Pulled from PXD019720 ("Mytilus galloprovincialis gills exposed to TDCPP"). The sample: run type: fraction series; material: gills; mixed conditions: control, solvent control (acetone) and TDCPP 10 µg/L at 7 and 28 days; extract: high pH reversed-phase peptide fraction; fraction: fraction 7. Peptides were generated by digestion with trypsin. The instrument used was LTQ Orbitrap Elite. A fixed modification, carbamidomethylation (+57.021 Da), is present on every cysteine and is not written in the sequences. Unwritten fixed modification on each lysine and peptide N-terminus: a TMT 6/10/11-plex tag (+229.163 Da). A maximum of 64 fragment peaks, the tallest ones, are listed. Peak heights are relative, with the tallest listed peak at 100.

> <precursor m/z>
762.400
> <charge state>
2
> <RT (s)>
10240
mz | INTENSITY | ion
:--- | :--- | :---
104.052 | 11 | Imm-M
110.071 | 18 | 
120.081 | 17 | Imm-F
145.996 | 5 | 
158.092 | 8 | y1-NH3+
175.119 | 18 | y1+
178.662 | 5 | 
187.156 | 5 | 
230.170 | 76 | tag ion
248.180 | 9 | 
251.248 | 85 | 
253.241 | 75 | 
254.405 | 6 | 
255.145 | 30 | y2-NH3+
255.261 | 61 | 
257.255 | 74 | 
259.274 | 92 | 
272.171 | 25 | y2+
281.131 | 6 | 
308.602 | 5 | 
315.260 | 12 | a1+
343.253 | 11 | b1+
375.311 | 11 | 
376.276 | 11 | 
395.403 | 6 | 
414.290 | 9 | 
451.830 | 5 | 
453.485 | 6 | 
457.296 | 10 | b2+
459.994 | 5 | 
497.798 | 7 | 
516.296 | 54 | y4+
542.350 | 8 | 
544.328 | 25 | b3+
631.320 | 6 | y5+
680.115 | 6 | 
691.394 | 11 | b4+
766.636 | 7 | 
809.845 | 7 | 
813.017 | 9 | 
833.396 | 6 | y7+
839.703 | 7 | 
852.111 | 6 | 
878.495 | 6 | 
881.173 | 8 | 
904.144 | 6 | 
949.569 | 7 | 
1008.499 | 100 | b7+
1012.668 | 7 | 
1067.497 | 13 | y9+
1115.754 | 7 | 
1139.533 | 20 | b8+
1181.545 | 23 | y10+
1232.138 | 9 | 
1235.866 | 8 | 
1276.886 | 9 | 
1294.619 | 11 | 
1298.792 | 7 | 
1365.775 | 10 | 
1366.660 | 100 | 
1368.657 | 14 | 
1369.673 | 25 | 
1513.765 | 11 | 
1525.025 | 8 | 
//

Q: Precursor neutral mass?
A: 1522.785 Da = 2 × (m/z − 1.00728).

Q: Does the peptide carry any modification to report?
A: No, nothing to report.

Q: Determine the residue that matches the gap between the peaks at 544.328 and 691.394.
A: With a residue mass of 147.068, phenylalanine (F) matches the gap of 147.066.

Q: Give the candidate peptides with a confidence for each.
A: LNSFAMDMIPR, probability 99%

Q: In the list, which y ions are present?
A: y1, y2, y4, y5, y7, y9 and y10.

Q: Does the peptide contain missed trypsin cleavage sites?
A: No.

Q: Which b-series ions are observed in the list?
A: b1, b2, b3, b4, b7 and b8.